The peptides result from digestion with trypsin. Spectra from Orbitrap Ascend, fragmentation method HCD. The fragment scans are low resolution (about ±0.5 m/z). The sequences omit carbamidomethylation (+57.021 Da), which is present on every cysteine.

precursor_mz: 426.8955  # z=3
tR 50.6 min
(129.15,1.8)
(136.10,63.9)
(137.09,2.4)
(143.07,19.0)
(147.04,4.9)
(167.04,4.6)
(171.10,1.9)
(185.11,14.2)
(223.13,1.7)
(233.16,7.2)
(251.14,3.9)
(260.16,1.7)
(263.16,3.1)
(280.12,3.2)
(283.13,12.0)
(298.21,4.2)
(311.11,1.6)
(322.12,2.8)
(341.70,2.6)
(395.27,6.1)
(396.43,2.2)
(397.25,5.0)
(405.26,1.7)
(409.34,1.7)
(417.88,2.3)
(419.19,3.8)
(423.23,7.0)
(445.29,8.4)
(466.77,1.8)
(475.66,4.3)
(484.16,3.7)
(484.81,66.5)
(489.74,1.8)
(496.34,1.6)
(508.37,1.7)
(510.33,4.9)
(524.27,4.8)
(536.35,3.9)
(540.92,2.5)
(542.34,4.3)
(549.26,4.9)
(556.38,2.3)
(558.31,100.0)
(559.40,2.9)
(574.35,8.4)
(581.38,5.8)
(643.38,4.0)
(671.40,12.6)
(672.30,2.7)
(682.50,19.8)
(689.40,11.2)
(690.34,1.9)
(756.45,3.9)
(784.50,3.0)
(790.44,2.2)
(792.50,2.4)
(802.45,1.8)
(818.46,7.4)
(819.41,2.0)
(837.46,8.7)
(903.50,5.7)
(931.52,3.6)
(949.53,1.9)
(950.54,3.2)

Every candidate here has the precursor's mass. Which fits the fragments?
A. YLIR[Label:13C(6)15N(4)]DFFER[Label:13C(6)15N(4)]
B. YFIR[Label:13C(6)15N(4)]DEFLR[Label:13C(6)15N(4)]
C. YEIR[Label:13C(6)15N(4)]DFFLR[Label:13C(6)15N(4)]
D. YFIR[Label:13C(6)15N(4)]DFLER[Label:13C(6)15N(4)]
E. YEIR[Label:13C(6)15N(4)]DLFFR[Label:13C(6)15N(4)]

Answer: B
Looking at matched b and y ions, we get 7 for A, 10 for B, 6 for C, 6 for D and 3 for E.

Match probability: 0.99
Peak labels: 136.10 imm. Y, 185.11 y1, 283.13 a2, 298.21 y2, 417.88 b6++, 445.29 y3, 484.81 y7++, 558.31 y8++, 574.35 y4, 671.40 y5-H2O, 672.30 y5-H2O isotope, 689.40 y5, 690.34 y5 isotope, 837.46 y6-H2O